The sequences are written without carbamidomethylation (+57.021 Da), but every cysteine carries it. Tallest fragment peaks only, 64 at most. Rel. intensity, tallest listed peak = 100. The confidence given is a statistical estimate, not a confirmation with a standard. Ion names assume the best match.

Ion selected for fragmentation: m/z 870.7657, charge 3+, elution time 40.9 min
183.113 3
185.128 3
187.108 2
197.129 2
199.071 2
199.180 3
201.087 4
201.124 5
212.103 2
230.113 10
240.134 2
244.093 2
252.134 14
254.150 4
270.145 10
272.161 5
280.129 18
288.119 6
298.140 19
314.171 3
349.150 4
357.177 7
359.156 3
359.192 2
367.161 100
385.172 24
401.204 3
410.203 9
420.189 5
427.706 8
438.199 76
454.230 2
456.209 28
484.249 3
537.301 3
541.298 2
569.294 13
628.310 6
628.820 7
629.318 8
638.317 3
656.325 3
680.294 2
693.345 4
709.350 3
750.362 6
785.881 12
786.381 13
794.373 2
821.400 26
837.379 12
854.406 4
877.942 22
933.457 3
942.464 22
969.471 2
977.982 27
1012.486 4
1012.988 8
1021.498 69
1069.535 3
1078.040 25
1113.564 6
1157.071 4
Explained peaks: 628.310 is y4, 854.406 is y6, 427.706 is y6++, 484.249 is y7++, 628.820 is y10++, 693.345 is y11++, 750.362 is y12++, 785.881 is y13++, 821.400 is y14++, 877.942 is y15++, 942.464 is y16++, 977.982 is y17++, 1021.498 is y18++, 1078.040 is y19++, 1113.564 is y20++, 1157.071 is y21++, 199.071 is b2, 298.140 is b3, 385.172 is b4, 456.209 is b5, 569.294 is b6, 656.325 is b7, 837.379 is y6-NH3, 933.457 is y16-H2O++, 1012.486 is y18-H2O++, 1012.988 is y18-NH3++, 1069.535 is y19-NH3++, 280.129 is b3-H2O, 367.161 is b4-H2O, 438.199 is b5-H2O, 638.317 is b7-H2O, 709.350 is b8-H2O, 270.145 is a3, 357.177 is a4, 541.298 is a6, 183.113 is internal-LS-H2O, 185.128 is internal-AL, 187.108 is internal-SV, 201.087 is internal-AE, 201.124 is internal-LS, 244.093 is internal-NE, 254.150 is internal-SAL-H2O, 272.161 is internal-SAL, 288.119 is internal-SAE, 314.171 is internal-AEI, 359.192 is internal-SALS, 401.204 is internal-LSAE, 680.294 is internal-PEHCR, 629.318 is y10++ 13C, 786.381 is y13++ 13C
Top hit: (-17.03)-QSVSALSAEIAANEFAAIPEHCRR (very strong)
Modified residues: cyclisation to pyroglutamate on the N-terminus | Formula: C111H176N34O37S | Theoretical neutral mass: 2609.2656 Da | Error: +3.7 ppm | Share of listed intensity explained: 91% | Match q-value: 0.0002 | Organism: Vibrio anguillarum | Measured neutral mass: 2609.275 Da | Stretches of unproven order: Q1-S2, F15-A17, P19-E20, H21-R24

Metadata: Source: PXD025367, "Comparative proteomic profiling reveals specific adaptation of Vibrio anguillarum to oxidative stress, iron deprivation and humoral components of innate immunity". Source species: Vibrio anguillarum. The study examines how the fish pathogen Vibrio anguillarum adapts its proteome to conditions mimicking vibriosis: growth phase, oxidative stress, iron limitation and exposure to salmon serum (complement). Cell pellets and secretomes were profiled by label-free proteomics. Cleavage enzyme: trypsin. Spectra were recorded on Q Exactive using HCD fragmentation.